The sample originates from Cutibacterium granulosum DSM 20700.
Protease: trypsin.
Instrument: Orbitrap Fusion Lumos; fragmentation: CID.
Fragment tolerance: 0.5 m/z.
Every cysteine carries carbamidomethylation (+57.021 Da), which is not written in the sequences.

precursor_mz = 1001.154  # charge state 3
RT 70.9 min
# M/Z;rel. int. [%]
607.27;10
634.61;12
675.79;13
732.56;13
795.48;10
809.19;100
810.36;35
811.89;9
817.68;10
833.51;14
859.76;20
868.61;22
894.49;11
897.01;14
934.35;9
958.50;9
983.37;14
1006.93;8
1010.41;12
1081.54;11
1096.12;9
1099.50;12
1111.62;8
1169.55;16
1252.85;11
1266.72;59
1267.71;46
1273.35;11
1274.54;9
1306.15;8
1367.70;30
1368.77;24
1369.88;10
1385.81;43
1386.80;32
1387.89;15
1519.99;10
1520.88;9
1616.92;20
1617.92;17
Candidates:
1) AHEATWVVM(ox)SGSLPPGVPAAWYAAMTER: 90%
Elemental formula: C135H201N35O39S2
Intensity explained: 63%
Cleavages seen: 7 of 27
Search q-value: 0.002
Protein's organism: Cutibacterium granulosum
Observed mass: 3000.440 Da
Order taken from the database: A1-V7, M9-L13, P15-V17, A19-A23, A24-R28
Labelled peaks: 607.27 [y(5)], 795.48 [b(7)], 809.19 [y(15)(2+)], 859.76 [b(17)-18(2+)], 868.61 [b(17)(2+)], 894.49 [b(8)], 1169.55 [y(10)], 1266.72 [y(11)], 1267.71 [y(11) isotope], 1367.70 [b(13)-18], 1368.77 [b(13)-18 isotope], 1385.81 [b(13)], 1386.80 [b(13) isotope], 1519.99 [y(14)], 1520.88 [y(14) isotope], 1616.92 [y(15)], 1617.92 [y(15) isotope]